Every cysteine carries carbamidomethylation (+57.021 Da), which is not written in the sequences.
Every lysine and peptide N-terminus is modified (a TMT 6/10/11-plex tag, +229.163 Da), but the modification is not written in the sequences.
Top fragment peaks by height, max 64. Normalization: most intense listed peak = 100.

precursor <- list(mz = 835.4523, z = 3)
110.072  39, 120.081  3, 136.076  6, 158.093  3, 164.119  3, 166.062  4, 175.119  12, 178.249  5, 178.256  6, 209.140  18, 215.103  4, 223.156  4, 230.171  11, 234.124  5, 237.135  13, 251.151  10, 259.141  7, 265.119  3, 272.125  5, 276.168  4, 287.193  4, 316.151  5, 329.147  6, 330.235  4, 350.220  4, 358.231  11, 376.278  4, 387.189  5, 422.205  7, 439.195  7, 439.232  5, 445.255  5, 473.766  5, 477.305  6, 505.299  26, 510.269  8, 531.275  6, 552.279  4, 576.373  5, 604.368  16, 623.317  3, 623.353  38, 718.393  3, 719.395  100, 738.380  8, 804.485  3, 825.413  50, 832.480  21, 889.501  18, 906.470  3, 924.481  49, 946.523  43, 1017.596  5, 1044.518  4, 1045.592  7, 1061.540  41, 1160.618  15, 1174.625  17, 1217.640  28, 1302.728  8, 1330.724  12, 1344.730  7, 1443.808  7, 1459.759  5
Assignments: 175.119 = y1; 276.168 = y2; 439.232 = y3; 510.269 = y4; 623.353 = y5; 738.380 = y6; 825.413 = y7; 924.481 = y8; 1061.540 = y9; 531.275 = y9++; 1174.625 = y10; 1344.730 = y12; 1459.759 = y13; 287.193 = b1; 358.231 = b2; 505.299 = b3; 604.368 = b4; 719.395 = b5; 832.480 = b6; 889.501 = b7; 946.523 = b8; 1045.592 = b9; 1160.618 = b10; 1217.640 = b11; 1330.724 = b12; 1443.808 = b13; 158.093 = y1-NH3; 259.141 = y2-NH3; 422.205 = y3-NH3; 906.470 = y8-H2O; 1044.518 = y9-NH3; 330.235 = a2; 477.305 = a3; 576.373 = a4; 804.485 = a6; 1017.596 = a9; 1302.728 = a12; 209.140 = int HV-CO; 215.103 = int VD; 223.156 = int LH-CO; 237.135 = int HV; 251.151 = int LH; 265.119 = int YT; 272.125 = int GVD; 316.151 = int SDI; 329.147 = int GGVD; 350.220 = int LHV; 387.189 = int SDIA; 439.195 = int HVSD; 110.072 = immonium H; 120.081 = immonium F; 136.076 = immonium Y; 230.171 = intact tag
First choice: GAFVDIGGVDGLLHVSDIAYTR
Estimated probability: 99%
Monoisotopic mass: 2503.3274 Da | Taxon: Desulfitobacterium hafniense | Precursor neutral mass: 2503.335 Da | Cleavage: one end was not made by the enzyme

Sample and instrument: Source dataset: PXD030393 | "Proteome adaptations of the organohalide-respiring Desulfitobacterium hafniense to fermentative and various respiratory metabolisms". Species sampled: Desulfitobacterium hafniense DCB-2. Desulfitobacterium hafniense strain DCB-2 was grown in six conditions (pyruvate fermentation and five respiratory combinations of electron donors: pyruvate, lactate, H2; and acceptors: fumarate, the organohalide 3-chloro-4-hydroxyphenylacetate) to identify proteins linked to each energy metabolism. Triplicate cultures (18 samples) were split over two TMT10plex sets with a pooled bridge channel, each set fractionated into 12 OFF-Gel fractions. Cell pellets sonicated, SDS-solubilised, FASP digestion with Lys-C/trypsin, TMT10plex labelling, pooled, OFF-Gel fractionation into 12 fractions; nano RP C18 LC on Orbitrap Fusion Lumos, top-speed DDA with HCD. Experimental condition: strain: DCB-2; material: cells; extract: OFF-Gel peptide fraction; fraction: 01. The enzyme used for digestion was trypsin. For these measurements the instrument was Orbitrap Fusion Lumos and fragmentation was done by HCD.